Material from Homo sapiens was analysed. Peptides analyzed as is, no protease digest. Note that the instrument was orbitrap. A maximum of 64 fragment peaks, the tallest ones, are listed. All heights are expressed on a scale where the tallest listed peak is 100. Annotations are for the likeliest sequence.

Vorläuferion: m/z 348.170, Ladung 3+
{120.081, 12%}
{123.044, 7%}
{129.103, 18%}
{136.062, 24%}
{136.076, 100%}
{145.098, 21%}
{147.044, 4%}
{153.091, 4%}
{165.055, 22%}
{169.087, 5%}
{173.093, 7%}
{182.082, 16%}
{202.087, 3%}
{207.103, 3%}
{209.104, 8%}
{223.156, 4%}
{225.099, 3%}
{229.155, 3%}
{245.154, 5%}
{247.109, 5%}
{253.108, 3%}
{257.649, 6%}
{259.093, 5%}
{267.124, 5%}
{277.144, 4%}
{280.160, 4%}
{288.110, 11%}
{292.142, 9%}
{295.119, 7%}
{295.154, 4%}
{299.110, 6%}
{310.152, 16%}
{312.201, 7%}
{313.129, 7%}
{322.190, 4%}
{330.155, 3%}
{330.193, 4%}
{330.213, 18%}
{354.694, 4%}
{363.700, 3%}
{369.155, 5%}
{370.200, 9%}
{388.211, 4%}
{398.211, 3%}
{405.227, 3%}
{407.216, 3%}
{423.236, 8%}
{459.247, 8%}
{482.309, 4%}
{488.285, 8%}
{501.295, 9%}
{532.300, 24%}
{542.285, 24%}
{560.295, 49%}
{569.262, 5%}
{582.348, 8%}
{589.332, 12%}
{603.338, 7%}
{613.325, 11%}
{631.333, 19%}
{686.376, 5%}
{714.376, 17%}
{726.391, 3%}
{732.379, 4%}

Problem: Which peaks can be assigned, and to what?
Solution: 182.082 -> y1 | 173.093 -> b2 | 310.152 -> b3 | 423.236 -> b4 | 560.295 -> b5 | 631.333 -> b6 | 732.379 -> b7 | 292.142 -> b3-H2O | 405.227 -> b4-H2O | 542.285 -> b5-H2O | 613.325 -> b6-H2O | 714.376 -> b7-H2O | 145.098 -> a2 | 532.300 -> a5 | 603.338 -> a6 | 209.104 -> AH internal | 322.190 -> AHI internal | 388.211 -> HIH internal | 459.247 -> AHIH internal | 136.076 -> immonium Y

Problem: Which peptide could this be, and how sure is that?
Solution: TAHIHATEY (99%)

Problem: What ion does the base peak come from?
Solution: m/z 136.076 is due to immonium Y, that is, the immonium ion of tyrosine.

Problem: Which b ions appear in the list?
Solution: b2, b3, b4, b5, b6 and b7.

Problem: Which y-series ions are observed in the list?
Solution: y1.